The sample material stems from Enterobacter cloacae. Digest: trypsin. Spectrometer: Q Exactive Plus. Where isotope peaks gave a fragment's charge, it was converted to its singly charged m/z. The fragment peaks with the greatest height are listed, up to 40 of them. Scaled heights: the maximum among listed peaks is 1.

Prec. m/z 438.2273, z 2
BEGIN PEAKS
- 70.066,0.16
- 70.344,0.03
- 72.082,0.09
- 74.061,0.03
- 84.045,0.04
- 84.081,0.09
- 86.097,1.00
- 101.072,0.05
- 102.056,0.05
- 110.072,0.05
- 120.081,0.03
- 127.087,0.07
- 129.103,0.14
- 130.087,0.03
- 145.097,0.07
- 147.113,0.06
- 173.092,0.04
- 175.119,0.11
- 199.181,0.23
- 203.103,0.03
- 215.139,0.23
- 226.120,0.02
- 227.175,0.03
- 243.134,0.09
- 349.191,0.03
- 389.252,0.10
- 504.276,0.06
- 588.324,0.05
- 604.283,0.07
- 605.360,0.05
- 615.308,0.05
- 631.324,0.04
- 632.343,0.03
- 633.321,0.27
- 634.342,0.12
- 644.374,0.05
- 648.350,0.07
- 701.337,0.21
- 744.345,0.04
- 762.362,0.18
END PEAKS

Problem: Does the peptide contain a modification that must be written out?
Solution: No modification to report.

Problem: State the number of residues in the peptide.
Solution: A total of 7 residues.

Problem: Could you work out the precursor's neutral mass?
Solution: 874.440 Da; that is (m/z − 1.00728) times 2.

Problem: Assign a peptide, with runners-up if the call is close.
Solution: LEEDTLR
Confidence: high, 98%
Alternative assignments: none

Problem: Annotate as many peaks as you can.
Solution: 74.061 (immonium T); 84.045 (immonium E-H2O); 86.097 (immonium L/I); 102.056 (immonium E); 175.119 (y1); 215.139 (a2); 243.134 (b2); 389.252 (y3); 504.276 (y4); 615.308 (y5-H2O); 633.321 (y5); 701.337 (b6); 744.345 (y6-H2O); 762.362 (y6)

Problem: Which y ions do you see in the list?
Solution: y1, y3, y4, y5 and y6.

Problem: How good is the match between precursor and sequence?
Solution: Calculated m/z 438.2271 implies an error of +0.5 ppm.

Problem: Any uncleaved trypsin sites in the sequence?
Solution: No missed cleavages.